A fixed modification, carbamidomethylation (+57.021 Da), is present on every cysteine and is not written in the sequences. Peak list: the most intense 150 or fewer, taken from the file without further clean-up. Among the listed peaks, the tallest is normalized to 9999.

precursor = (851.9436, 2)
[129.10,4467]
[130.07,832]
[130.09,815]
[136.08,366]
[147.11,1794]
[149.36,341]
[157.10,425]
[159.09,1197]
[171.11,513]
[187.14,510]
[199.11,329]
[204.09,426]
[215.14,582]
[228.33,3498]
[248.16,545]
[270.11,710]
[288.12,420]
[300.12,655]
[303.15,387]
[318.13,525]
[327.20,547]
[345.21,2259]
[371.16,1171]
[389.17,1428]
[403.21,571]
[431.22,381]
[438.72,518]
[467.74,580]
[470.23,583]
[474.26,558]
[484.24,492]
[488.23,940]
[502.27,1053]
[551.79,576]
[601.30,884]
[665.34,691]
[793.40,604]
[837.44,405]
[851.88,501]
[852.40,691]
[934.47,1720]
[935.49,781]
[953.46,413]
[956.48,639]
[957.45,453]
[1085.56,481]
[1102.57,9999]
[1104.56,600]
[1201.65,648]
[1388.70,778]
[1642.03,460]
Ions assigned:
ion	m/z
y1+ +K	147.11
y5+	601.30
y7+ +HV	837.44
y8+ +P	934.47
y8++	467.74
y11+ +VPA	1201.65
b2+ +IT	215.14
b4+ +DT	431.22
b10++	502.27
b11+ +V	1102.57
b11++	551.79
y1-H2O+	129.10
y1-NH3+	130.09
y10-NH3+	1085.56
b5-H2O+	484.24
a2+	187.14
internal AV	171.11
internal TDT	318.13
internal TDTA	389.17
internal PAPH	403.21
internal PAPHVY	665.34
imm Y	136.08
Suggested sequence: ITDTAVPAPHVYGAYK - 0.99
Calculated monoisotopic mass: 1701.8726 Da; Precursor mass error: +0.0 ppm; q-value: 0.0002; Protein match: Outer membrane protein NMB0088 (NCTC10529_00074, A0AAX2J1U1); Residues: 102-117; Protein's organism: Kingella kingae; Measured neutral mass: 1701.873 Da; Order not shown by the fragments: I1-T2, D3-T4, V6-A8, Y12-Y15

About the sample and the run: In terms of species, the sample is from Kingella kingae PYKK081. Conditions of this sample: strain: KK03; genotype: wild type; material: purified type IV pili; medium: chocolate agar. The proteins had been digested by trypsin. Note that the instrument was Orbitrap Exploris 480.